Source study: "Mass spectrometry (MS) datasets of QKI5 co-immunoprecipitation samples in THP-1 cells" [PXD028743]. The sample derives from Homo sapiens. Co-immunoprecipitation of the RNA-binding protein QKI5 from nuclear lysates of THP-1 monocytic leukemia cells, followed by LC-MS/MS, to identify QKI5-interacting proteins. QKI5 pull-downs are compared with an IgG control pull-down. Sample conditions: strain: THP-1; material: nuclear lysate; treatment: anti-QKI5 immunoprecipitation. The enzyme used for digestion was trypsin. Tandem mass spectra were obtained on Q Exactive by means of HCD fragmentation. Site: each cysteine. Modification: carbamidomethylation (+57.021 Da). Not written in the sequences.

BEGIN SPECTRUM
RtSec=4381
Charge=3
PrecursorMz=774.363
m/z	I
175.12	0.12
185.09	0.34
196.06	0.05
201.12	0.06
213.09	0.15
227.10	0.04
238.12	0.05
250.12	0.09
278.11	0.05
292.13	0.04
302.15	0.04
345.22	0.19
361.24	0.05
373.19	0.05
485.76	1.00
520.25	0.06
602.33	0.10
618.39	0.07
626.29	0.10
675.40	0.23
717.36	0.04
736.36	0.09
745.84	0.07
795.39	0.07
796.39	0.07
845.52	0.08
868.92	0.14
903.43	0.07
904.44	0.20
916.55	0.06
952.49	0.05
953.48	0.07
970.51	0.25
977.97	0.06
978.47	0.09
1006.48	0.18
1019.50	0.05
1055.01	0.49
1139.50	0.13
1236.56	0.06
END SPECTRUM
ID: N(deam)PPGFAFVEFEDPRDAADAVR
Match confidence: 95%
Modifications: deamidation on N1 | Formula: C104H149N27O34 | Matched intensity: 77% | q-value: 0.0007 | Taxon: Homo sapiens | Residues whose order the peaks leave open: N1-P2, E9-E11, P13-R14, A16-D18, A19-V20
Ion assignments:
  485.76 y9^2+
  1055.01 y19^2+
  185.09 a2
  970.51 y9
  904.44 y16^2+
  345.22 y3
  1006.48 y18^2+
  213.09 b2
  868.92 y15^2+
  175.12 y1
  626.29 internal PRDAAD
  602.33 y6
  978.47 y17^2+ M+1
  745.84 y13^2+
  953.48 y9-NH3
  795.39 y14^2+
  977.97 y17^2+
  1236.56 b11
  520.25 internal PGFAF
  196.06 b2-NH3
  373.19 internal PGFA
  952.49 y9-H2O
  292.13 b3-H2O
  302.15 internal PGF
  717.36 y7